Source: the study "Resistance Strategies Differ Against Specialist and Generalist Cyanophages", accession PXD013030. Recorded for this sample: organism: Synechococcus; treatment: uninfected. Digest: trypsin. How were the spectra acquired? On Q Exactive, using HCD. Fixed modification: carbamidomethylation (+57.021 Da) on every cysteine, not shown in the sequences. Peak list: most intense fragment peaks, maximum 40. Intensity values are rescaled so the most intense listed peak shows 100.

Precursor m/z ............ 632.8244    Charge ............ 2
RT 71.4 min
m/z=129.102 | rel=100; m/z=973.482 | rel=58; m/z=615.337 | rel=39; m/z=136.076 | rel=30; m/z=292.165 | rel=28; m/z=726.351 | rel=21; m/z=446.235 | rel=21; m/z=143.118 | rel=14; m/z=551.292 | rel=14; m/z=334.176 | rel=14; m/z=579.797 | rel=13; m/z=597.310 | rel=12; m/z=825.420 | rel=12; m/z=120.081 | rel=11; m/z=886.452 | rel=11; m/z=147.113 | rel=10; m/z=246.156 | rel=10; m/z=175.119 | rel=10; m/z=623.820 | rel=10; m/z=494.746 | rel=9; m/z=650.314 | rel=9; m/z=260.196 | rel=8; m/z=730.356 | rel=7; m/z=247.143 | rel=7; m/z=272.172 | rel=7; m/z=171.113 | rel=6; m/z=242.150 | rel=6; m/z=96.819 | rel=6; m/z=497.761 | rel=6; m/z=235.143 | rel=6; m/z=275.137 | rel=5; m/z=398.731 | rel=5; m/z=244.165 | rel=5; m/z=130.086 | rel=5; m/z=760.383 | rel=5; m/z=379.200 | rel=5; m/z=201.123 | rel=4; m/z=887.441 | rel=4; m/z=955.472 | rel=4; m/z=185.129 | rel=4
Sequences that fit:
#1 YKSGVDPEELK (confident, 99%)
PTMs: none
Monoisotopic mass: 1263.6347 Da
Precursor mass error: -0.3 ppm
Explained intensity: 61%
Neutral mass: 1263.634 Da
Order taken from the database: G4-V5, P7-E9
Peaks accounted for: y1-H2O (129.102); y9 (973.482); y5 (615.337); imm. Y (136.076); b2 (292.165); y10(2+) (551.292); y8 (886.452); y1 (147.113); precursor-H2O(2+) (623.820); b6 (650.314); y2 (260.196); y6 (730.356); b2-NH3 (275.137); y1-NH3 (130.086); b3 (379.200); y9-H2O (955.472)